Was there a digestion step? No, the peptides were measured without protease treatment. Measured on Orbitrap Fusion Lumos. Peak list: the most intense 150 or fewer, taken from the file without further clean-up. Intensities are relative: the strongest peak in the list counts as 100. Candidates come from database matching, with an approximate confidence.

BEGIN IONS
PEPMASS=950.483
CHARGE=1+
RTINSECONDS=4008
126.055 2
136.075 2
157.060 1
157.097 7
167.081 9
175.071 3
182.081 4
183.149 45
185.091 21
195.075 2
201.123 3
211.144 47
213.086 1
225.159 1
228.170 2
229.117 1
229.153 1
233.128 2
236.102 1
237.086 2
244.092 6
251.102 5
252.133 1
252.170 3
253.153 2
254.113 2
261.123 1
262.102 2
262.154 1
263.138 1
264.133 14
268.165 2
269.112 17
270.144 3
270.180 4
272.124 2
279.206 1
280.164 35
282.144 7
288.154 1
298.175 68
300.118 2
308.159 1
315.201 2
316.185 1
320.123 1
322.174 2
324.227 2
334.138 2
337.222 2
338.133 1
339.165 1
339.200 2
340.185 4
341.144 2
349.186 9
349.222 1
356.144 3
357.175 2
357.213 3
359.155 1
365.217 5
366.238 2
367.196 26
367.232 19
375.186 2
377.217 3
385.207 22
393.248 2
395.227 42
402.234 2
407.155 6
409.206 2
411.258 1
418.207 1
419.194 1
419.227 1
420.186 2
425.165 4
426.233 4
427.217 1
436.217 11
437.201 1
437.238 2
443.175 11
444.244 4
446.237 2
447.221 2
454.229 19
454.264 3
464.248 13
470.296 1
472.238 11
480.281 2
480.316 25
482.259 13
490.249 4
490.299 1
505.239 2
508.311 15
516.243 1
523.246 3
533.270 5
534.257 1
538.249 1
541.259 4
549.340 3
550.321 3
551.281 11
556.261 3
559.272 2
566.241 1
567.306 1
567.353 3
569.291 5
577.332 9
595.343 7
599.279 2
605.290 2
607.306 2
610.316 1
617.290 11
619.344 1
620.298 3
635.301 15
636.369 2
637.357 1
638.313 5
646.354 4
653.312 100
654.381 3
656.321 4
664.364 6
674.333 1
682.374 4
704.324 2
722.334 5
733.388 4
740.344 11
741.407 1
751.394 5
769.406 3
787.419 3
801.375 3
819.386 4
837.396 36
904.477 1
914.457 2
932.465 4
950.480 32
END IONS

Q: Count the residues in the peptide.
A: 9 residues.

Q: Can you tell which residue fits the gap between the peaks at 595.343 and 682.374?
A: A difference of 87.031 is observed; it matches serine (S), residue mass 87.032.

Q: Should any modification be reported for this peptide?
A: Modifications to report: none.

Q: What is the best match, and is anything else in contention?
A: {"IPSPLSSSY": 0.99}

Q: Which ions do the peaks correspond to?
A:
immonium Y 136.075
int(SS-18) 157.060
int(PS-28) 157.097
int(PS-18) 167.081
int(SS) 175.071
y1 182.081
a2 183.149
int(PS) 185.091
int(LS) 201.123
b2 211.144
int(SSS-18) 244.092
y2-18 251.102
int(SSS) 262.102
int(PSP-18) 264.133
y2 269.112
int(LSS-18) 270.144
a3 270.180
int(PSP) 282.144
int(LSS) 288.154
b3 298.175
y3-18 338.133
y3 356.144
a4 367.232
int(LSSS) 375.186
b4-18 377.217
int(SPLS) 385.207
b4 395.227
y4-18 425.165
y4 443.175
int(PLSSS) 472.238
a5 480.316
int(PSPLS) 482.259
b5-18 490.299
b5 508.311
y5-18 538.249
y5 556.261
int(PSPLSS) 569.291
b6-18 577.332
b6 595.343
y6-18 635.301
y6 653.312
a7 654.381
b7-18 664.364
b7 682.374
y7-18 722.334
y7 740.344
a8 741.407
b8-18 751.394
b8 769.406
y8-18 819.386
y8 837.396
precursor-18 932.465
precursor 950.480

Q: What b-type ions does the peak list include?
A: b2, b3, b4, b5, b6, b7 and b8.